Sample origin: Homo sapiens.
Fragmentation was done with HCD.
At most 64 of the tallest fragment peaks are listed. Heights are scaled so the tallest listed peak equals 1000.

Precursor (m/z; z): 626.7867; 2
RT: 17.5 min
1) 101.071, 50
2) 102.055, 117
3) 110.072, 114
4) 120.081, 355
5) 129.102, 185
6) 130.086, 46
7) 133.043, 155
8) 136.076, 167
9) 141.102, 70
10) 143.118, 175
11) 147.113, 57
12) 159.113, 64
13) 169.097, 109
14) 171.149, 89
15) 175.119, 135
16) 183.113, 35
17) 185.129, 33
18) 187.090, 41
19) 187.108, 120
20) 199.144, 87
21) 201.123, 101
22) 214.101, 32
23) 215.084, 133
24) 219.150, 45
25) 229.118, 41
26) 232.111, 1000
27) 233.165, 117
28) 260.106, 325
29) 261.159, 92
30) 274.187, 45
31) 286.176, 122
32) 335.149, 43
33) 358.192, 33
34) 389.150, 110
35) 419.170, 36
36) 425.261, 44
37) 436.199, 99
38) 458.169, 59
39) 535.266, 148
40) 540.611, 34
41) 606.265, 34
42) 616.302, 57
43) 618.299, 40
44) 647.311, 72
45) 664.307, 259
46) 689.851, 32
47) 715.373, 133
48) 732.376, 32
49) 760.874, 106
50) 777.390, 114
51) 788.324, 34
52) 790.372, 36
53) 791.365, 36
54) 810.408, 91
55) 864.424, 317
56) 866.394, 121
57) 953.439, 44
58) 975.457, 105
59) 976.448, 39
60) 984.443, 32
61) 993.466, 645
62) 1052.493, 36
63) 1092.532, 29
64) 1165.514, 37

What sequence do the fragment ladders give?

For precursor m/z 626.7867 and charge 2+: neutral mass 1251.559 Da.

From a start of water plus a proton (19.018), the y ions read from the C-terminal end:
y1 175.119: +156.101 = R
y2 335.149: +160.030 = C(+57.02)
y3 436.199: +101.050 = T
y4 535.266: +99.067 = V
y5 664.307: +129.041 = E
y6 777.390: +113.083 = L/I
y7 864.424: +87.034 = S
y8 993.466: +129.042 = E
y9 1092.532: +99.066 = V
Subtracting the last y ion from MH+: 160.03 = C(+57.02)

b-ion ladder, read starting at the N-terminus, from a single proton (1.007):
b2 260.106: +259.099 = a mass that would fit C(+57.02) + V, or M + Q
b3 389.150: +129.044 = E

Spectrum assigned to C(cam)VESLEVTC(cam)R (calc. 1251.559 Da). These steps cannot tell L from I.

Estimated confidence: high, 99%
Fragment ions:
E immonium	102.055
a1	133.043
y1	175.119
internal SL-H2O	183.113
internal SL	201.123
internal VE	229.118
a2	232.111
b2	260.106
y2	335.149
b3	389.150
y3-NH3	419.170
y3	436.199
b4-H2O	458.169
y4	535.266
y5	664.307
y6	777.390
y7	864.424
y8-H2O	975.457
y8-NH3	976.448
y8	993.466
y9	1092.532